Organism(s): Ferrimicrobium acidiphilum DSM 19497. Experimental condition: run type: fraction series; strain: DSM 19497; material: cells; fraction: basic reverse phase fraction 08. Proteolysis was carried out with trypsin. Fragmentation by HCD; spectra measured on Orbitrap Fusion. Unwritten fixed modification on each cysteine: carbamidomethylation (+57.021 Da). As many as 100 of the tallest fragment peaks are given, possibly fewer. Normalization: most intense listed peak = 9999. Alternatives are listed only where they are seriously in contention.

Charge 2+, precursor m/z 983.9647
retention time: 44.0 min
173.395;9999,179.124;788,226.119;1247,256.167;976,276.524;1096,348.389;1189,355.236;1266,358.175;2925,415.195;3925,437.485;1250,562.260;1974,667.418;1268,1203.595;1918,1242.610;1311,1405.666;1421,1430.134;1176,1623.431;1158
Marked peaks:
358.175 y3
415.195 y4
562.260 y5
256.167 b3
355.236 b4
667.418 b7
1203.595 b11
1405.666 b13
226.119 internal PQ
Best hit: AALVLAQYEEDMAFGPQN
P(correct): 0.90
Not ruled out: nothing close
Explained intensity: 48% | Bond coverage: 7 of 17 | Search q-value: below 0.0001 | Protein match: LysM domain protein (FEAC_27610, A0A0D8FQV6) | Protein positions: 140-157 | Species: Ferrimicrobium acidiphilum | Observed mass: 1965.915 Da | Termini: one end was not made by the enzyme | Order not fixed by the main ion series: A1-L3, L5-Q7, Y8-D11, M12-A13, P16-N18